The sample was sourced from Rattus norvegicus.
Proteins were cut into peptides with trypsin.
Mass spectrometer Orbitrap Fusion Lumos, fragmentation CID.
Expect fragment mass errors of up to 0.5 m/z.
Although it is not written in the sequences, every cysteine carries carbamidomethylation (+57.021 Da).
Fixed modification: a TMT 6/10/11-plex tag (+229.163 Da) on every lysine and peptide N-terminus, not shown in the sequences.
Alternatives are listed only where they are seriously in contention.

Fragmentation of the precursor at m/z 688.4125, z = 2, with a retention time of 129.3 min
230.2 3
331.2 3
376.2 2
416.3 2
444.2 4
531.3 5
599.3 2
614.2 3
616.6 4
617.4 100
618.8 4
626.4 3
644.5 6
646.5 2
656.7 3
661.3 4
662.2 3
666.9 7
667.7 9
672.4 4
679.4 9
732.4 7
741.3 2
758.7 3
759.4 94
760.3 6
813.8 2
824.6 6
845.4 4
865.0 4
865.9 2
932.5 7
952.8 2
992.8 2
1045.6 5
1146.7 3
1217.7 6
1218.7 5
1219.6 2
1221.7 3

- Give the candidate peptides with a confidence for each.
  1. TLSLDPSGK (prob. 0.99)

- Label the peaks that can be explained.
  331.2 b1; 376.2 y1; 444.2 b2; 531.3 b3; 599.3 y4-H2O; 617.4 y4; 626.4 b4-H2O; 644.5 b4; 679.4 p-H2O^2; 732.4 y5; 759.4 b5; 760.3 b5 M+1; 845.4 y6; 932.5 y7; 1045.6 y8